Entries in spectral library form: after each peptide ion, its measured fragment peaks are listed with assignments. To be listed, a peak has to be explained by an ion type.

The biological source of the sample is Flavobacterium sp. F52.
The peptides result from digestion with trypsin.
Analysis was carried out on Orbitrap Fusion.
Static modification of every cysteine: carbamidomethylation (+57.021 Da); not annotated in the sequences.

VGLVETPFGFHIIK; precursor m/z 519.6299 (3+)
330.166  11 [VET internal]
342.201  7 [LVE internal]
399.221  8 [GLVE internal]
443.248  5 [LVET internal]
479.777  77 [y(8)^2]
489.219  6 [FGFH internal]
510.335  27 [y(4)]
521.298  10 [y(9)-H2O^2]
530.300  33 [y(9)^2]
530.799  42 [y(9)^2 iso1]
585.819  12 [y(10)-H2O^2]
586.272  20 [PFGFH internal]
635.345  5 [y(11)-H2O^2]
644.354  4 [y(11)^2]
699.362  17 [PFGFHI internal]
714.426  51 [y(6)]
861.490  16 [y(7)]
862.498  17 [y(7) iso1]
958.545  100 [y(8)]
1059.594  17 [y(9)]
1188.633  11 [y(10)]
Posterior probability: 0.99

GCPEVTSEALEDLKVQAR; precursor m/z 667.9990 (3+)
326.170  5 [PEV internal]
357.734  2 [y(6)^2]
374.212  4 [y(3)]
389.163  1 [TSEA internal]
427.219  2 [PEVT internal]
444.153  1 [b(4)]
473.281  5 [y(4)]
479.772  1 [y(8)^2]
515.227  2 [a(5)]
536.311  2 [y(9)^2]
543.226  2 [b(5)]
571.827  3 [y(10)^2]
595.649  100 [y(16)^3]
601.378  3 [y(5)]
636.347  3 [y(11)^2]
643.295  3 [PEVTSE internal]
662.323  2 [precursor-NH3^3]
679.864  10 [y(12)^2]
714.459  3 [y(6)]
721.381  1 [y(13)-H2O^2]
721.884  2 [y(13)-H2O^2 iso1]
730.388  30 [y(13)^2]
779.924  26 [y(14)^2]
829.487  3 [y(7)]
844.443  11 [y(15)^2]
883.966  5 [y(16)-H2O^2]
892.970  84 [y(16)^2]
958.530  6 [y(8)]
1071.610  1 [y(9)]
1072.612  2 [y(9) iso1]
1142.651  2 [y(10)]
Posterior probability: 0.99

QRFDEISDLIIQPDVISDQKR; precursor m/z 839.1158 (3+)
496.225  36 [b(8)^2]
529.282  96 [y(9)^2]
552.766  59 [b(9)^2]
584.308  25 [y(10)-H2O^2]
584.798  47 [y(10)-NH3^2]
593.317  17 [y(10)^2]
593.814  18 [y(10)^2 iso1]
609.309  62 [b(10)^2]
633.335  18 [y(5)]
649.853  45 [y(11)^2]
665.853  28 [b(11)^2]
666.354  31 [b(11)^2 iso1]
729.881  17 [b(12)^2]
730.385  25 [b(12)^2 iso1]
746.412  22 [y(6)]
833.436  32 [precursor-NH3^3]
835.914  9 [b(14)^2]
863.965  7 [y(15)^2]
960.511  10 [y(8)]
991.447  25 [b(8)]
1057.565  100 [y(9)]
1104.532  11 [b(9)]
1217.617  8 [b(10)]
1298.711  7 [y(11)]
1330.703  12 [b(11)]
Posterior probability: 0.90

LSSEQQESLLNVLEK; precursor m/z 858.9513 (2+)
276.156  43 [y(2)]
345.141  28 [SEQ internal]
389.237  87 [y(3)]
417.197  18 [b(4)]
488.311  35 [y(4)]
517.257  16 [a(5)]
527.245  20 [b(5)-H2O]
545.257  65 [b(5)]
584.340  66 [y(5)-H2O]
602.351  98 [y(5)]
641.849  22 [y(11)-H2O^2]
650.858  29 [y(11)^2]
673.312  57 [b(6)]
706.859  15 [y(12)-NH3^2]
715.424  61 [y(6)]
749.886  72 [y(13)-H2O^2]
758.890  49 [y(13)^2]
793.896  15 [y(14)-NH3^2]
802.356  42 [b(7)]
828.515  42 [y(7)]
849.944  76 [precursor-H2O^2]
915.548  100 [y(8)]
1044.588  51 [y(9)]
1172.653  51 [y(10)]
Posterior probability: 0.99